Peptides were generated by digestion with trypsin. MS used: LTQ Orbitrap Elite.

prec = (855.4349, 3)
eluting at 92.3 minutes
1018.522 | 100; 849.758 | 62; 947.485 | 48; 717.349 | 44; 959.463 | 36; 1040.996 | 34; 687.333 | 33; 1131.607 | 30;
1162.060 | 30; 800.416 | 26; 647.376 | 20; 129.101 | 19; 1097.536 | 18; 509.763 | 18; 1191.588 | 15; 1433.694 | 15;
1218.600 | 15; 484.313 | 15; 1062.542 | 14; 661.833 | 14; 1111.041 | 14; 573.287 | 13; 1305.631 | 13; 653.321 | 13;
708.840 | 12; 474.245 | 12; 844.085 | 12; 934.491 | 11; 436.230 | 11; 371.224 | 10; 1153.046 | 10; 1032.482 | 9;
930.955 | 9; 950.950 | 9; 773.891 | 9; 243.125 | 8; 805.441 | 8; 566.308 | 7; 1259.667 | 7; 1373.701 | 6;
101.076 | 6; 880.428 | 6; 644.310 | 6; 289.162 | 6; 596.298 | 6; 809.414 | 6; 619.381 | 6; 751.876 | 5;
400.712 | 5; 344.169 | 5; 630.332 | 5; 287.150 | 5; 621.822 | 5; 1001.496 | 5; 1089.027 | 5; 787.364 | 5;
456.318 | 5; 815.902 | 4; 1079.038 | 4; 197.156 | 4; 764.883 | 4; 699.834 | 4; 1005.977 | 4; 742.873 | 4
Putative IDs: no confident match